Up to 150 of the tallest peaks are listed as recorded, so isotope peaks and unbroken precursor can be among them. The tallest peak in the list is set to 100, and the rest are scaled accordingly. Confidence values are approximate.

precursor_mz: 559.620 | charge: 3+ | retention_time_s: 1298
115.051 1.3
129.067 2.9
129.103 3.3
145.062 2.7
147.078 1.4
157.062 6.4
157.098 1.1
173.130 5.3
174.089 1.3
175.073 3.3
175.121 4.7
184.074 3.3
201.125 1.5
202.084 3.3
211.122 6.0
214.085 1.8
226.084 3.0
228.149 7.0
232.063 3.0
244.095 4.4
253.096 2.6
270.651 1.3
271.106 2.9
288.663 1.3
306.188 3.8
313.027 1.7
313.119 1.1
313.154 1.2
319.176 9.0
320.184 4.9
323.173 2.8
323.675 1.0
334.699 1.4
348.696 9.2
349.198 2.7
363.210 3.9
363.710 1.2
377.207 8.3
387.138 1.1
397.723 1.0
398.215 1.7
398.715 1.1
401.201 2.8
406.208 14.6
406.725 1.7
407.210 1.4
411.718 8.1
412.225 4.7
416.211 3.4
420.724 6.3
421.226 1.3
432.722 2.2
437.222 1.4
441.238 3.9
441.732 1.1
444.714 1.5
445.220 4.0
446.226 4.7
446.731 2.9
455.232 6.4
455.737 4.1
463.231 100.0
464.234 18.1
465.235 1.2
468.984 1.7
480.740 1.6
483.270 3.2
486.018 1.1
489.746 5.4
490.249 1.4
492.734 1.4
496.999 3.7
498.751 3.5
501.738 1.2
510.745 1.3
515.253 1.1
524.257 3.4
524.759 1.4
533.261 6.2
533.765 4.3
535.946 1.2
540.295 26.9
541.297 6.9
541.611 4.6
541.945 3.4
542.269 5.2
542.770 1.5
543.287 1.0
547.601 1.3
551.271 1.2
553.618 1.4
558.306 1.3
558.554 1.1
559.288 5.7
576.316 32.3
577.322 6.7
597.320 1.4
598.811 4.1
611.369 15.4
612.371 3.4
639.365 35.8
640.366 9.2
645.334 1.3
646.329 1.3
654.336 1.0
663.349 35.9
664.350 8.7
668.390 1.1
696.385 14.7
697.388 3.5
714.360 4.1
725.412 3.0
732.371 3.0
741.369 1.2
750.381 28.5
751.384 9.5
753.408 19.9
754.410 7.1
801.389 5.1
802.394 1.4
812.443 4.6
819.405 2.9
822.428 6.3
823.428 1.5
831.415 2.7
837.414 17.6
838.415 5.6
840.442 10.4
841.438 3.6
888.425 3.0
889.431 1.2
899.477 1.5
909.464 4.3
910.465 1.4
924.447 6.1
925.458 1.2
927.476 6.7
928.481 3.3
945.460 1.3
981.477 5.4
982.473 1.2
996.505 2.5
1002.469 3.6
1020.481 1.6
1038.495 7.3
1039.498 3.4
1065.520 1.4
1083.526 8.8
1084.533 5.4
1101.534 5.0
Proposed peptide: ARPSAGVGGSSSSLGSGSR
Confidence: very high
Modified residues: none
Matched intensity: 82%
Bonds covered: 15 of 18
Protein's organism: Homo sapiens
Peak annotations: internal GG = 115.051; internal AG = 129.067; internal GV-28 = 129.103; internal GS = 145.062; internal SS-28 = 147.078; internal SS-18 = 157.062; internal GV = 157.098; internal SL-28 = 173.130; internal SS = 175.073; y1 = 175.121; internal GGS-18 = 184.074; internal SL = 201.125; internal GGS = 202.084; b2-17 = 211.122; b2 = 228.149; b6(2+) = 270.651; y6(2+) = 288.663; internal PSAG = 313.154; y3 = 319.176; b7(2+) = 320.184; y7-18(2+) = 323.173; y7-18(2+) iso1 = 323.675; b8(2+) = 348.696; b8(2+) iso1 = 349.198; b9(2+) = 377.207; y4 = 406.208; y4 iso1 = 407.210; b10-18(2+) = 411.718; internal PSAGV = 412.225; b10(2+) = 420.724; b10(2+) iso1 = 421.226; y5-18 = 445.220; b11-18(2+) = 455.232; b11-18(2+) iso1 = 455.737; y5 = 463.231; y5 iso1 = 464.234; y5 iso2 = 465.235; b5 = 483.270; b12-18(2+) = 498.751; y12-18(2+) = 510.745; y18(3+) = 535.946; b6 = 540.295; b6 iso1 = 541.297; b13-18(2+) = 542.269; b13-18(2+) iso1 = 542.770; b13(2+) = 551.271; prec-18(3+) = 553.618; y6 = 576.316; y6 iso1 = 577.322; b14-18(2+) = 598.811; a7 = 611.369; a7 iso1 = 612.371; b7 = 639.365; b7 iso1 = 640.366; y7-18 = 645.334; y7 = 663.349; y7 iso1 = 664.350; a8 = 668.390; b8 = 696.385; b8 iso1 = 697.388; a9 = 725.412; y8-18 = 732.371; y8 = 750.381; y8 iso1 = 751.384; b9 = 753.408; b9 iso1 = 754.410; a10 = 812.443; y9-18 = 819.405; b10-18 = 822.428; b10-18 iso1 = 823.428; y9 = 837.414; y9 iso1 = 838.415; b10 = 840.442; b10 iso1 = 841.438; a11 = 899.477; b11-18 = 909.464; b11-18 iso1 = 910.465; y10 = 924.447; y10 iso1 = 925.458; b11 = 927.476; b11 iso1 = 928.481; y11 = 981.477; y11 iso1 = 982.473; y12-18 = 1020.481; y12 = 1038.495; y12 iso1 = 1039.498; b13-18 = 1083.526; b13-18 iso1 = 1084.533; b13 = 1101.534

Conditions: Biological source: Homo sapiens. Precursor fragmentation: HCD.